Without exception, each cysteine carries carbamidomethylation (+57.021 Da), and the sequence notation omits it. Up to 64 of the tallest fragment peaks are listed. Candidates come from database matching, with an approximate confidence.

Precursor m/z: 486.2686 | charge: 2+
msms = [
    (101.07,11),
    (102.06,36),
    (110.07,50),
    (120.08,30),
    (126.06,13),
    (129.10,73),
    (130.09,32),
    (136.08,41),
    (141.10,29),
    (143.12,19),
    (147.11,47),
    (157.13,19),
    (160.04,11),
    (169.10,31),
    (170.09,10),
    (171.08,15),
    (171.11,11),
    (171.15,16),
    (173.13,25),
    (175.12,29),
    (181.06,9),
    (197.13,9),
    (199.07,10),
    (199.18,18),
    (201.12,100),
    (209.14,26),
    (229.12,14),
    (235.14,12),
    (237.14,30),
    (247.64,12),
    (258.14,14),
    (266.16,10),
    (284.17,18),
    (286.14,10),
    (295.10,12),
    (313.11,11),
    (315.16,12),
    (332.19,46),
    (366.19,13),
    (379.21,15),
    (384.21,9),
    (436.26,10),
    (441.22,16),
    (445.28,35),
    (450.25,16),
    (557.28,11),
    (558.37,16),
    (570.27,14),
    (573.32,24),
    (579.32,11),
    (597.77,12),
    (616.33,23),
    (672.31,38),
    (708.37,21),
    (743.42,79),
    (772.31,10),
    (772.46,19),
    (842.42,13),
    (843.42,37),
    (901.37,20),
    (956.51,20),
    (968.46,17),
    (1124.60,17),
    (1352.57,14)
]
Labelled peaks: 147.11 (y1 +K); 436.26 (y4 +AAF); 573.32 (y5 +H); 743.42 (y7 +GL); 229.12 (b2 +DI); 286.14 (b3 +G); 129.10 (y1-H2O); 130.09 (y1-NH3); 201.12 (a2); 258.14 (a3); 379.21 (internal GLHA); 110.07 (immonium H); 120.08 (immonium F)
Best hit: DIGLHAAFK
Conf.: firm
Also possible: n/a
Mods: none
Molecular formula: C45H70N12O12
Calculated mass: 970.5236 Da
Mass error: -1.0 ppm
Matched intensity: 34%
Cleavages seen: 5 of 8
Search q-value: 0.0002
Observed mass: 970.523 Da
Order not fixed by the main ion series: D1-I2, A6-F8

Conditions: Peptides were produced with trypsin as the protease. Fragments with a clear isotope pattern were recalculated as singly charged ions.